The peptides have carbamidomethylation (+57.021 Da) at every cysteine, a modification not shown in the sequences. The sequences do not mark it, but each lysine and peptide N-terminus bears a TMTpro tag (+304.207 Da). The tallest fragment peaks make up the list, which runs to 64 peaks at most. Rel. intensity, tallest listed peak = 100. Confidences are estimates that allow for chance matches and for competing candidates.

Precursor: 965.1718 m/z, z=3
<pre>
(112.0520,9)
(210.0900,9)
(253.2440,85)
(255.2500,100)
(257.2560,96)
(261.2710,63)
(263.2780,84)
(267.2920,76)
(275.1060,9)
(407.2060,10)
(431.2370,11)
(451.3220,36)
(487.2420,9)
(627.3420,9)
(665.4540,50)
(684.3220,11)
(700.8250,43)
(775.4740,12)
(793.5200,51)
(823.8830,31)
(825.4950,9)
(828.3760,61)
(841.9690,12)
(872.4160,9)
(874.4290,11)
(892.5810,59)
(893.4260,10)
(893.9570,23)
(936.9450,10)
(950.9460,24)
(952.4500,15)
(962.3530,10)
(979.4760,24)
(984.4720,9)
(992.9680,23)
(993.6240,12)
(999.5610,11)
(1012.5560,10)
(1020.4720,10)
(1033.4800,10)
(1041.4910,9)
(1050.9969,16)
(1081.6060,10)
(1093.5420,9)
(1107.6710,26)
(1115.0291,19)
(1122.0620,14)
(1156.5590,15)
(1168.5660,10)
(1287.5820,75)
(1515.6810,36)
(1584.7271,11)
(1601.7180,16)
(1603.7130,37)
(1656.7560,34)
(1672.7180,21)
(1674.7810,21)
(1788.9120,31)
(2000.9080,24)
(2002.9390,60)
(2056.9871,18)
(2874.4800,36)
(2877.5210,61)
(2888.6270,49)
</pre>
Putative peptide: AHEACGPMEIDSALNTVQTLK
Estimated confidence: highly likely
Could also be: -
Modified residues: only the fixed ones | Chemical formula: C111[13C]14H207N29[15N]4O40S2 | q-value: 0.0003 | Order taken from the database: A1-E9, S12-L14, T19-L20
Identified fragments:
  451.3220 y1
  665.4540 y3
  793.5200 y4
  892.5810 y5
  993.6240 y6
  1107.6710 y7
  1287.5820 b9
  700.8250 b10++
  1515.6810 b11
  950.9460 b15++
  1050.9969 b17++
  1115.0291 b18++
  1584.7271 b12-H2O
  828.3760 b13-H2O++
  992.9680 b16-NH3++
  1156.5590 b19-H2O++

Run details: The sample under study is from Cricetulus griseus. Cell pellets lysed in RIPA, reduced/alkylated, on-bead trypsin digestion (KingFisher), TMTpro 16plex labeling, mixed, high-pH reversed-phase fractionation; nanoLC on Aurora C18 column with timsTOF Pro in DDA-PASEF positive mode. The sample: run type: fraction series; strain: CHO-K1 GS; material: cells; extract: tryptic peptides, high pH reversed-phase fraction; fraction: fraction 3. Proteolytic enzyme: trypsin. Spectra from timsTOF Pro.